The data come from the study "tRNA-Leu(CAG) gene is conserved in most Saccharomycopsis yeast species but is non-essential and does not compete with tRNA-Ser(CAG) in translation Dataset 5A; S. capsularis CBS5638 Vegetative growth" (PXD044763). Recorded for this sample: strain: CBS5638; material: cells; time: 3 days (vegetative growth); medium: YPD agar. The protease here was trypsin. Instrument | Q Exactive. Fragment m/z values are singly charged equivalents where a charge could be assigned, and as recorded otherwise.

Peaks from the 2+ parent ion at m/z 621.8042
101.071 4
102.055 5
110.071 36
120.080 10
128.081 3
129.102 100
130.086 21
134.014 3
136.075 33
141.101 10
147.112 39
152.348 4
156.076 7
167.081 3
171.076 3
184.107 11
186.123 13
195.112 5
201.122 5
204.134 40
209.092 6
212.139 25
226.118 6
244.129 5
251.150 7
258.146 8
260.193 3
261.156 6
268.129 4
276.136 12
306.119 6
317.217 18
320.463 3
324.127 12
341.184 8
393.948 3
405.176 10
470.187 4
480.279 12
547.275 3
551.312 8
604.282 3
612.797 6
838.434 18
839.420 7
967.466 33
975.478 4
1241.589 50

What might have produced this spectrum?
M[+15.9949]KETADAYLGK, very high

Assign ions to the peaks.
102.055 immonium E, 129.102 y1-H2O, 130.086 y1-NH3, 136.075 immonium Y, 147.112 y1, 186.123 y2-H2O, 204.134 y2, 212.139 b2-CH4SO, 276.136 b2, 317.217 y3, 405.176 b3, 480.279 y4, 551.312 y5, 612.797 precursor-H2O++, 838.434 y8, 967.466 y9, 975.478 b9-CH4SO

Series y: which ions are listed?
y1, y2, y3, y4, y5, y8 and y9.

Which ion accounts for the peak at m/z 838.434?
The signal at m/z 838.434 is annotated y8: the last 8 residues (TADAYLGK), charge 1+.